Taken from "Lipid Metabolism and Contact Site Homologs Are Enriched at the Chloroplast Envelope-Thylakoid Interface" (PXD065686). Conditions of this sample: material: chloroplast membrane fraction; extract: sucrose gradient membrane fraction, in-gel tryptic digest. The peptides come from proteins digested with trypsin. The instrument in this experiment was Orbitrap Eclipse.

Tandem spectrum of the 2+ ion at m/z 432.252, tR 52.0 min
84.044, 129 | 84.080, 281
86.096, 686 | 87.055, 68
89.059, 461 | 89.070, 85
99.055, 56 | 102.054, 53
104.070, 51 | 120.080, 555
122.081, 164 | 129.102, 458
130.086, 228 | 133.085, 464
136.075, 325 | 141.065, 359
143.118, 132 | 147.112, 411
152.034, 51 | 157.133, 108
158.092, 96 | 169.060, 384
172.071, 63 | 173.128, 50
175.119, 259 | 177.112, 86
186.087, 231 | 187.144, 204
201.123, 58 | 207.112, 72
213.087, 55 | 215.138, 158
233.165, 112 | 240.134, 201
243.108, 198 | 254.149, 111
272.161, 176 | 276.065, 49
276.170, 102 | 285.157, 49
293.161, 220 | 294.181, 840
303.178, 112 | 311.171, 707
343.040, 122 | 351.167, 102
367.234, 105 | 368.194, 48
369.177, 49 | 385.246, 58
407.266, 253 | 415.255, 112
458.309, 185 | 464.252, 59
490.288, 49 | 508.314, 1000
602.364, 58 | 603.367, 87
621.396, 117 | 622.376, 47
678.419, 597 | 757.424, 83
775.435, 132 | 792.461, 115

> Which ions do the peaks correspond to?
y1 (147.112), y2 (294.181), y3 (407.266), y4 (508.314), y5 (621.396), y6 (678.419), y7 (792.461), b2 (186.087), b3 (243.108), y1-H2O (129.102), y1-NH3 (130.086), y2-H2O (276.170), y7-NH3 (775.435), b2-NH3 (169.060), a2 (158.092), internal NG (172.071), internal IT-CO (187.144), internal IT (215.138), internal GIT-H2O (254.149), internal GIT (272.161), internal NGI (285.157), internal GITL (385.246), Imm-K-NH3 (84.080), Imm-L/I (86.096), Imm-N (87.055), Imm-F (120.080)

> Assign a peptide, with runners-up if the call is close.
1. ANGITLFK	0.99

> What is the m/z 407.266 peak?
m/z 407.266 is y3: the last 3 residues (LFK), charge 1+.

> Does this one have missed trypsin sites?
None present.

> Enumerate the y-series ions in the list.
y1, y2, y3, y4, y5, y6 and y7.

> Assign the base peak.
m/z 508.314 is identified as y4, representing the last 4 residues (TLFK), charge 1+.